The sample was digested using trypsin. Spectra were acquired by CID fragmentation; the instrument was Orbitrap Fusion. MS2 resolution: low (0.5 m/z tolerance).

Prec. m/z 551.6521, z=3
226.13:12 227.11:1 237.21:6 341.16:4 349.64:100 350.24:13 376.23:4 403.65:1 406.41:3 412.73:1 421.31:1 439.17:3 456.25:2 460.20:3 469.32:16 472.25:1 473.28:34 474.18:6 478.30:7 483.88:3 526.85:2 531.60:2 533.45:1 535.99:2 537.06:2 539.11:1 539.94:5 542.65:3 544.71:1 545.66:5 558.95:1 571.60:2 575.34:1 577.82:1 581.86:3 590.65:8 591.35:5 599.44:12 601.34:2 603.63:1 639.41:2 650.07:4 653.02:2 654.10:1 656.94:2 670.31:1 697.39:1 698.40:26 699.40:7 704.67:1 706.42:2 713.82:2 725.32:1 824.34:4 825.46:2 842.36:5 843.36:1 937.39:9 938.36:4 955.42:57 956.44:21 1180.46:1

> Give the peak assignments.
237.21 [y2²⁺], 349.64 [y4²⁺], 376.23 [y1], 406.41 [y5²⁺], 439.17 [b4-NH3], 469.32 [b9-H2O²⁺], 473.28 [y2], 474.18 [y2 iso1], 478.30 [b9²⁺], 545.66 [precursor-H2O³⁺], 581.86 [b11-H2O²⁺], 590.65 [b11²⁺ or y9-H2O²⁺], 599.44 [y9²⁺], 650.07 [y10²⁺], 698.40 [y4], 699.40 [y4 iso1], 824.34 [b8-H2O], 825.46 [b8-H2O iso1], 842.36 [b8], 843.36 [b8 iso1], 937.39 [b9-H2O], 938.36 [b9-H2O iso1], 955.42 [b9], 956.44 [b9 iso1]

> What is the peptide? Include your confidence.
QLITPDSSLPQPK[TMT6plex], probability 0.99